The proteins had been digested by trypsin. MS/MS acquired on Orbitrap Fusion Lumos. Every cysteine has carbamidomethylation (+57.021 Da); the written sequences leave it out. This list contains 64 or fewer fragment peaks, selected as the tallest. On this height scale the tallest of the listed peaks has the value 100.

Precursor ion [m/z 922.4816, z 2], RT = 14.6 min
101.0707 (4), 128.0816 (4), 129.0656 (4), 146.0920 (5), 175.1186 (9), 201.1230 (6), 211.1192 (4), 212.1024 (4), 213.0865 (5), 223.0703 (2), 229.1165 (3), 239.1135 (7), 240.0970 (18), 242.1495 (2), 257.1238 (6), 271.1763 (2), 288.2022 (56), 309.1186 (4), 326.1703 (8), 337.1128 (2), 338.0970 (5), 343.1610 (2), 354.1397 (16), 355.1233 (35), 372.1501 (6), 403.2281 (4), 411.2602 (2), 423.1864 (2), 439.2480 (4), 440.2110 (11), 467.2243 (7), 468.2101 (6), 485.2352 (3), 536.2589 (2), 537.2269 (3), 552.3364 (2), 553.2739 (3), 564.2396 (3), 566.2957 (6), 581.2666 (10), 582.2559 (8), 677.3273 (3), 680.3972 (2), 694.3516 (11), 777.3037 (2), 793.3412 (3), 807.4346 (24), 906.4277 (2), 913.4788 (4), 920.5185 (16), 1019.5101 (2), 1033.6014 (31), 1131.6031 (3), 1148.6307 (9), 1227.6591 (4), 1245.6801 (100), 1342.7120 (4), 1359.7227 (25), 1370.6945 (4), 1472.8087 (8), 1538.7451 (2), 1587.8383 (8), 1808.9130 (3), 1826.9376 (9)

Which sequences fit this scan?
- QQDLNPDLILQYDIR, probability 99%

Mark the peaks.
175.1186 y(1) | 288.2022 y(2) | 403.2281 y(3) | 566.2957 y(4) | 694.3516 y(5) | 807.4346 y(6) | 920.5185 y(7) | 1033.6014 y(8) | 1148.6307 y(9) | 1245.6801 y(10) | 1359.7227 y(11) | 1472.8087 y(12) | 1587.8383 y(13) | 257.1238 b(2) | 372.1501 b(3) | 485.2352 b(4) | 271.1763 y(2)-NH3 | 677.3273 y(5)-NH3 | 1131.6031 y(9)-NH3 | 239.1135 b(2)-H2O | 240.0970 b(2)-NH3 | 354.1397 b(3)-H2O | 355.1233 b(3)-NH3 | 467.2243 b(4)-H2O | 468.2101 b(4)-NH3 | 581.2666 b(5)-H2O | 582.2559 b(5)-NH3 | 793.3412 b(7)-H2O | 906.4277 b(8)-H2O | 1019.5101 b(9)-H2O | 1538.7451 b(13)-H2O | 101.0707 a(1) | 913.4788 p-H2O++ | 201.1230 internal-DL-CO | 212.1024 internal-NP | 213.0865 internal-PD | 229.1165 internal-DL | 242.1495 internal-LQ | 326.1703 internal-PDL | 343.1610 internal-DLN | 440.2110 internal-DLNP | 552.3364 internal-PDLIL | 680.3972 internal-PDLILQ

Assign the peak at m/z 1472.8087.
m/z 1472.8087 is y(12): the last 12 residues (LNPDLILQYDIR), charge 1+.

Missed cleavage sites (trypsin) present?
None present.